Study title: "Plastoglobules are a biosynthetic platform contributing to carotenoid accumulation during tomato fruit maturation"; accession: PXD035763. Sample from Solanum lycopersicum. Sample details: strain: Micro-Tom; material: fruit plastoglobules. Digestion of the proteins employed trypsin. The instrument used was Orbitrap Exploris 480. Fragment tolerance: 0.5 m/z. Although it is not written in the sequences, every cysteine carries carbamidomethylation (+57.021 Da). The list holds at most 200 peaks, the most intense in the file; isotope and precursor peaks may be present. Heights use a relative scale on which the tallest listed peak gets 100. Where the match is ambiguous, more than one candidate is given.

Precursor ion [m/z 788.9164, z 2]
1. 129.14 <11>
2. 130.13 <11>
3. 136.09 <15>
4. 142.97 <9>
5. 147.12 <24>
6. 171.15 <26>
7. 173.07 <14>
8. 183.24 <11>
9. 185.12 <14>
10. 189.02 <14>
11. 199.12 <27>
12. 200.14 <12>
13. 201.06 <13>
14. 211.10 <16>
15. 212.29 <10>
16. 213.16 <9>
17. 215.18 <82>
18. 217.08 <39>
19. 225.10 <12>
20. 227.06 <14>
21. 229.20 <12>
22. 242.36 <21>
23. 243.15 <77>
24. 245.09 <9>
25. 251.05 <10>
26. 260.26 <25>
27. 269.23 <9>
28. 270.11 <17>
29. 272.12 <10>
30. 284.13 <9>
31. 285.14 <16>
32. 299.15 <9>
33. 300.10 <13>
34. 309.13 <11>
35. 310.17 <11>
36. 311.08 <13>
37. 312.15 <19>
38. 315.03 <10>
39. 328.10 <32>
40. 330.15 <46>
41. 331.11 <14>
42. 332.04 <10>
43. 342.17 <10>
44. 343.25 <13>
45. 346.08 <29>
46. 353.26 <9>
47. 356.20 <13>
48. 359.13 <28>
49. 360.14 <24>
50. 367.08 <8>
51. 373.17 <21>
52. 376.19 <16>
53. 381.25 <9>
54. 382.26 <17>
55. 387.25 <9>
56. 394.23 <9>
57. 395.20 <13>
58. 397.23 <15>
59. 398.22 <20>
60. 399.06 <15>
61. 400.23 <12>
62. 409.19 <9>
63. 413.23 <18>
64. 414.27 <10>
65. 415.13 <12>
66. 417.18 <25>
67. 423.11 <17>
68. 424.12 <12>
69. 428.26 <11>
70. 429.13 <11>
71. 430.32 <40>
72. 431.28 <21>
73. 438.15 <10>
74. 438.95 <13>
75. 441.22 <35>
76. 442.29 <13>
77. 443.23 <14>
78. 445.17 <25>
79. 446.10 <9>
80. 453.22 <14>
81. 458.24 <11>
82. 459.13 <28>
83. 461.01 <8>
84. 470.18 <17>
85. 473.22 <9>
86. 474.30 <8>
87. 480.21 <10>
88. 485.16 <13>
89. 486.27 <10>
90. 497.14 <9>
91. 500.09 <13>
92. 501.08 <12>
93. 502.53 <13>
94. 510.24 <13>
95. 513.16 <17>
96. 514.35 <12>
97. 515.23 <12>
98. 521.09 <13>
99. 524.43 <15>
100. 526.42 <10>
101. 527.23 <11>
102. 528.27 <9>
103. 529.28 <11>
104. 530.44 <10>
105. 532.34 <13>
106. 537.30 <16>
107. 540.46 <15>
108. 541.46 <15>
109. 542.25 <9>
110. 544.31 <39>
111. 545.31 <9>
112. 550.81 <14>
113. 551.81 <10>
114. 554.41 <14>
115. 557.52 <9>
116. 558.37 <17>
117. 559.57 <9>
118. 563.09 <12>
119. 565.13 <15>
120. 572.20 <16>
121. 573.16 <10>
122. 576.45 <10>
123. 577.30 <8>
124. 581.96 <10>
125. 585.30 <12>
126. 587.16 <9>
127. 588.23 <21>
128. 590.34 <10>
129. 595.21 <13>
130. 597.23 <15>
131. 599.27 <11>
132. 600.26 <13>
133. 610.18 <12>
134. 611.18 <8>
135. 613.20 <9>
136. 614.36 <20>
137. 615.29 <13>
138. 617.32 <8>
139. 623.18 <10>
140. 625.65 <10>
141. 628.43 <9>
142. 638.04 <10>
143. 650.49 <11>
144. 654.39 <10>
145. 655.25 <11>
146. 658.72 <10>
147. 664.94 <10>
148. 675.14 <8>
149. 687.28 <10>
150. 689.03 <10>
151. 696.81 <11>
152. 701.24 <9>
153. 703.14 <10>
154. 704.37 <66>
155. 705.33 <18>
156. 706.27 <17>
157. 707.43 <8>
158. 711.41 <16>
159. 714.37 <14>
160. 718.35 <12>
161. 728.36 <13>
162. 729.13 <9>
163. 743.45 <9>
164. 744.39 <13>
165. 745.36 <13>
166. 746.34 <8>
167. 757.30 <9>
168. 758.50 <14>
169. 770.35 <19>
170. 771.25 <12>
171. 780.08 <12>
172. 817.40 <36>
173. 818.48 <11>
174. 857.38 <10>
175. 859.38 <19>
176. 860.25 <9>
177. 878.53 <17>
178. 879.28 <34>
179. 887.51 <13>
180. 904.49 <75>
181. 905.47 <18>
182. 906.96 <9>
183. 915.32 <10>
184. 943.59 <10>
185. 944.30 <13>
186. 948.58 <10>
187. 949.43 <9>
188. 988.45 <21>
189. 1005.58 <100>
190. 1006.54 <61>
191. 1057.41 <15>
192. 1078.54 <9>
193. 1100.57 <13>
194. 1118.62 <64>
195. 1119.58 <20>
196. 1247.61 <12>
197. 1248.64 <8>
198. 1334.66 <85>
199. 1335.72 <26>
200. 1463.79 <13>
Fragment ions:
- 129.14: y(1)-H2O
- 130.13: y(1)-NH3
- 147.12: y(1)
- 215.18: a(2)
- 225.10: b(2)-H2O
- 243.15: b(2)
- 260.26: y(2)
- 312.15: b(3)-H2O
- 330.15: b(3)
- 356.20: y(3)-NH3
- 373.17: y(3)
- 413.23: y(4)-NH3
- 430.32: y(4)
- 441.22: b(4)-H2O
- 442.29: b(4)-H2O isotope
- 459.13: b(4)
- 544.31: y(5)
- 545.31: y(5) isotope
- 572.20: b(5)
- 704.37: y(6)
- 705.33: y(6) isotope
- 780.08: precursor-H2O(2+)
- 817.40: y(7)
- 818.48: y(7) isotope
- 904.49: y(8)
- 905.47: y(8) isotope
- 1005.58: y(9)
- 1006.54: y(9) isotope
- 1118.62: y(10)
- 1119.58: y(10) isotope
- 1247.61: y(11)
- 1248.64: y(11) isotope
- 1334.66: y(12)
- 1335.72: y(12) isotope
- 1463.79: y(13)
Plausible peptides:
1. IESELTSICNGILK | almost certain
Elemental formula: C67H117N17O24S; Error: +0.3 ppm; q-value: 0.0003; Measured neutral mass: 1575.818 Da